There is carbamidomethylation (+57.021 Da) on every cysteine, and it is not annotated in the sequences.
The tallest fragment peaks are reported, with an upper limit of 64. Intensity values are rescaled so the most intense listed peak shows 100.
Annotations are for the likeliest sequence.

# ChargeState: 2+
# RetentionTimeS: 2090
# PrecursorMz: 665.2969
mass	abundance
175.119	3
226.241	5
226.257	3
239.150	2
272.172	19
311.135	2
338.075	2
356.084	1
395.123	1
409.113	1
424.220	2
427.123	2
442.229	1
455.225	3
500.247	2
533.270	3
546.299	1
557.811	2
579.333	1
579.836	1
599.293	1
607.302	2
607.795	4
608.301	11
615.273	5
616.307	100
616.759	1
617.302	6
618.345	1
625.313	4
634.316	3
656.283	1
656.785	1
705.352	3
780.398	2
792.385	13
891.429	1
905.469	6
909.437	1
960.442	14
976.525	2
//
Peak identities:
m/z 175.119: y(1) +R
m/z 272.172: y(2) +P
m/z 500.247: b(4)
m/z 615.273: b(5) +D
m/z 891.429: b(7) +LY
m/z 239.150: b(2)-NH3
m/z 960.442: b(8)-H3PO4
m/z 616.307: prec-H3PO4^2+
m/z 656.785: prec-NH3^2+
Candidates:
1) VREDDLYS[+79.9663]PR - very strong
Calculated monoisotopic mass: 1328.5762 Da | Error: +2.3 ppm | Cleavages seen: 5 of 9

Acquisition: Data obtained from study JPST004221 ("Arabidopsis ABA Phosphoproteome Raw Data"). The sample was taken from Arabidopsis thaliana. Sample details: strain: Col-0; genotype: wild type; material: root; treatment: abscisic acid (ABA); dose: 50 µM; time: 0 min; extract: phosphopeptide enrichment (HAMMOC). Digested with trypsin. The mass spectrometer used was Q Exactive, with HCD as the fragmentation method.